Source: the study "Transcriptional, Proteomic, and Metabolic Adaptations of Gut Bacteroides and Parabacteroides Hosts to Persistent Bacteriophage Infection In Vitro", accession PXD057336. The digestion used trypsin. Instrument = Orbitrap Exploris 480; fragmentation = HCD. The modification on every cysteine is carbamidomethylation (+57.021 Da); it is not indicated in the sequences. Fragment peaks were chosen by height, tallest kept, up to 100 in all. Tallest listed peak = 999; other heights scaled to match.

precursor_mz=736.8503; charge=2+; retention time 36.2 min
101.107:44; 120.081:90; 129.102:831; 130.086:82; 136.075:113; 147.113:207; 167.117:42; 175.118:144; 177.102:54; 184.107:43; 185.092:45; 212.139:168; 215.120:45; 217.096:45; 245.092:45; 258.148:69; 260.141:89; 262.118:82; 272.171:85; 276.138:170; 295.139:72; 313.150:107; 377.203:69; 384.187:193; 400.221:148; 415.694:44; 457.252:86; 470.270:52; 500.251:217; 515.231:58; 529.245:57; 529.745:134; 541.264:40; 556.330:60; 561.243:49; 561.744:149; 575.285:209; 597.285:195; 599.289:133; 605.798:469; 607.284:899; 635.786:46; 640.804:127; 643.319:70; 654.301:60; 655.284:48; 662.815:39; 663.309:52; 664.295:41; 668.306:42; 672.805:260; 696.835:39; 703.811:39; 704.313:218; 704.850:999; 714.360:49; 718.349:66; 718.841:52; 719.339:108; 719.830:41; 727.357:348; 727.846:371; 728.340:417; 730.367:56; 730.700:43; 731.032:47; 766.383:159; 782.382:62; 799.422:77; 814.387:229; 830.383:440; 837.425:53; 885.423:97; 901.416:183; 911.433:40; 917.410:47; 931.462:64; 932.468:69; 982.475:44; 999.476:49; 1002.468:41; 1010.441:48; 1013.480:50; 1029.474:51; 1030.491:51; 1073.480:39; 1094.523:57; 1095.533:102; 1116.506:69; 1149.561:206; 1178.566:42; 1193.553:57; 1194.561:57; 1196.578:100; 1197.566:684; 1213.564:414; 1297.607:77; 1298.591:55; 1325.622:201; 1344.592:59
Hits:
* KMPSQAPM[Oxidation]EGQPR, probability 99%
Modified residues: oxidation on M8
Chemical formula: C60H101N19O20S2
Calculated monoisotopic mass: 1471.6912 Da
Share of listed intensity explained: 44%
Bonds covered: 10 of 12
Neutral mass: 1471.686 Da
Ions assigned: a1 101.107, y1 175.118, b2 260.141, y2 272.171, int PSQ-H2O 295.139, int PSQ 313.150, int PSQA 384.187, y7++ 415.694, y4 457.252, y11-CH4SO++ 575.285, y11++ 607.284, y12-CH4SO++ 640.804, b6 643.319, y12-NH3++ 664.295, y12++ 672.805, precursor-CH4SO++ 704.850, precursor-H2O++ 727.846, precursor-NH3++ 728.340, y7-CH4SO 766.383, y7 830.383, y8-CH4SO 837.425, y8 901.416, y9 1029.474, b10 1073.480, y10 1116.506, y11-CH4SO 1149.561, y11 1213.564, b12 1298.591, y12 1344.592